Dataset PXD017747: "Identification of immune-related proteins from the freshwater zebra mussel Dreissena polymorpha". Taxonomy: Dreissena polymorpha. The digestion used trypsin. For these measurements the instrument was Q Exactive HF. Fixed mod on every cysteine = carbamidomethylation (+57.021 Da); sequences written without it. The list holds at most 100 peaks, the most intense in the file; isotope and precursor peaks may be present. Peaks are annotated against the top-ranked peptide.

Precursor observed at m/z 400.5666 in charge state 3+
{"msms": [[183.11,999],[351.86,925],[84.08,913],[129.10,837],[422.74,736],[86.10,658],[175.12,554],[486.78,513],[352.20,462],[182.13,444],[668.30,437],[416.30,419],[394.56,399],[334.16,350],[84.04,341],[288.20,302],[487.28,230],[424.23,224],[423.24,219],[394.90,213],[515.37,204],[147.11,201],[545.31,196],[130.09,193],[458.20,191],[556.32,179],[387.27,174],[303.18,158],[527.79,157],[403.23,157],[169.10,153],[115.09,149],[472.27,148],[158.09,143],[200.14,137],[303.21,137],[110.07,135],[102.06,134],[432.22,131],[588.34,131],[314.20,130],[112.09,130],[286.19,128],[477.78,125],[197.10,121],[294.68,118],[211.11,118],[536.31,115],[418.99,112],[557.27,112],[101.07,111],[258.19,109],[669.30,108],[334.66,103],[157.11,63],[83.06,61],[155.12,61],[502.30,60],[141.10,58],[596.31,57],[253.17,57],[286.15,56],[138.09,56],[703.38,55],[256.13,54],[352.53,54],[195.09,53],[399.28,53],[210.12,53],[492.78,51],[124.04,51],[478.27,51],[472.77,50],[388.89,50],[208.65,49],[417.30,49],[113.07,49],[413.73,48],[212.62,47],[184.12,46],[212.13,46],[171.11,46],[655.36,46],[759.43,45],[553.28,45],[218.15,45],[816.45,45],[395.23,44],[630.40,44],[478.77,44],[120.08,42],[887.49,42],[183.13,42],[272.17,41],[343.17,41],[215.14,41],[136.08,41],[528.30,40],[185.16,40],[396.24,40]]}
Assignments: 84.08 is immonium K-NH3; 129.10 is y1-H2O; 86.10 is immonium L/I; 486.78 is y8++; 668.30 is b6-NH3; 416.30 is y3; 394.56 is parent-H2O+++; 334.16 is b6-H2O++; 84.04 is immonium E-H2O; 487.28 is y8++ isotope; 424.23 is b4-NH3; 394.90 is parent-H2O+++ isotope; 515.37 is y4; 147.11 is y1; 130.09 is y1-NH3; 458.20 is internal GRED; 200.14 is a2; 303.21 is y2; 102.06 is immonium E; 112.09 is immonium R-NH3; 286.19 is y2-NH3; 477.78 is y8-H2O++; 211.11 is b2-NH3; 536.31 is y9++; 101.07 is a1; 258.19 is y4++; 669.30 is b6-NH3 isotope; 334.66 is b6-H2O++ isotope; 210.12 is b2-H2O; 478.27 is y8-NH3++; 208.65 is y3++; 417.30 is y3 isotope; 212.62 is b4-NH3++; 212.13 is b4-H2O++; 759.43 is y6; 553.28 is b5-NH3; 630.40 is y5; 478.77 is y8-NH3++ isotope; 343.17 is b6++
Interpretation: QVGREDVIRK (0.99)
Molecular formula: C50H90N18O16; Calculated monoisotopic mass: 1198.6782 Da; Precursor error: -0.2 ppm; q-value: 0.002; Residues whose order the peaks leave open: G3-R4